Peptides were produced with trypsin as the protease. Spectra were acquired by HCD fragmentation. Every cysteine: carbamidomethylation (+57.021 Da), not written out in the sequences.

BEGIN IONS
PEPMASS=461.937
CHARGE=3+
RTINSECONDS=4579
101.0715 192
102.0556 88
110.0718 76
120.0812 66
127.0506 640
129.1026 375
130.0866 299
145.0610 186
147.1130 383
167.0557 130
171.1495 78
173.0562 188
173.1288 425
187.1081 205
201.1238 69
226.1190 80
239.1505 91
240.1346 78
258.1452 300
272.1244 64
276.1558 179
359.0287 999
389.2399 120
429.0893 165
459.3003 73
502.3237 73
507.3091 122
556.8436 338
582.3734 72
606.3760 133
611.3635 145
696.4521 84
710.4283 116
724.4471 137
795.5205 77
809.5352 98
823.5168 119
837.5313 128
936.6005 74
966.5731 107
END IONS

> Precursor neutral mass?
M = (m/z − 1.00728) × 3 = 1382.789 Da.

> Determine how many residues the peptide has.
Residues: 12.

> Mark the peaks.
147.1130 -> y1, 276.1558 -> y2, 389.2399 -> y3, 502.3237 -> y4, 507.3091 -> y8^2, 556.8436 -> y9^2, 606.3760 -> y10^2, 173.0562 -> b2, 272.1244 -> b3, 129.1026 -> y1-H2O, 130.0866 -> y1-NH3, 258.1452 -> y2-H2O, 145.0610 -> a2, 101.0715 -> imm(Q), 102.0556 -> imm(E)

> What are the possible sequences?
GDVVRVQQLLEK
Estimated confidence: high
Could also be: none close

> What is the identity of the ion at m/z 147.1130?
The signal at m/z 147.1130 corresponds to y1, namely the last residue (K), charge 1+.

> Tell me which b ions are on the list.
b2 and b3.

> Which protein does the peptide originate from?
2-5A-dependent ribonuclease (Rnasel, Q05921), residues 36 to 47.

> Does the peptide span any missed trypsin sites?
Yes, 1; the enzyme did not cut after R5.